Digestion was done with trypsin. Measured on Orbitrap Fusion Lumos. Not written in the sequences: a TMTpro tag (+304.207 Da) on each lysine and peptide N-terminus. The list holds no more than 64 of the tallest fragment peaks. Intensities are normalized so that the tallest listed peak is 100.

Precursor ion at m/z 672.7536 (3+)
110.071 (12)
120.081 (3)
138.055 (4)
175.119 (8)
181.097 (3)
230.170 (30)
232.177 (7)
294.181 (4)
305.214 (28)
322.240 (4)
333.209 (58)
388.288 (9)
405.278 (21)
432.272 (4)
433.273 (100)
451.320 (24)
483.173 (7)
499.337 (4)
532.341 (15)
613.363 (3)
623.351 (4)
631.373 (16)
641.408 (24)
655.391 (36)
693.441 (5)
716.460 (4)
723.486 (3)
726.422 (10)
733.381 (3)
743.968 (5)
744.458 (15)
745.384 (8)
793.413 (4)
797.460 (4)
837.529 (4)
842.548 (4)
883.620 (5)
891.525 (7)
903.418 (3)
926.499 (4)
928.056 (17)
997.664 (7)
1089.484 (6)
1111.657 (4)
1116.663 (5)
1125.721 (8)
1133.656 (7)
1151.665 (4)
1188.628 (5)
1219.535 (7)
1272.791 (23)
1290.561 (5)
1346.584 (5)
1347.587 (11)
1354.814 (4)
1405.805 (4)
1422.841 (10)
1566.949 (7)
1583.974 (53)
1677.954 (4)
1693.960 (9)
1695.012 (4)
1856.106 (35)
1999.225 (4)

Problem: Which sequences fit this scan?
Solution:
- QPTIFQNKK 0.99

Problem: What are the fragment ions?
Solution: immonium F = 120.081; cleaved tag = 305.214; a1+ = 405.278; b1+ = 433.273; y1+ = 451.320; y3++ = 499.337; b3-H2O+ = 613.363; b3+ = 631.373; y6++ = 693.441; a4+ = 716.460; y7++ = 743.968; b4+ = 744.458; y2+ = 883.620; b5+ = 891.525; y3+ = 997.664; y4+ = 1125.721; y5+ = 1272.791; y8-NH3+ = 1566.949; y8+ = 1583.974

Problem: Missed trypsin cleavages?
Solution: The number of missed sites is 1: after K8.

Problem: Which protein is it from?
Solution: Small ribosomal subunit protein uS17 (Rps11, P62281), residues 13 to 21.

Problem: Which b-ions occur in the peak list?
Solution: b1, b3, b4 and b5.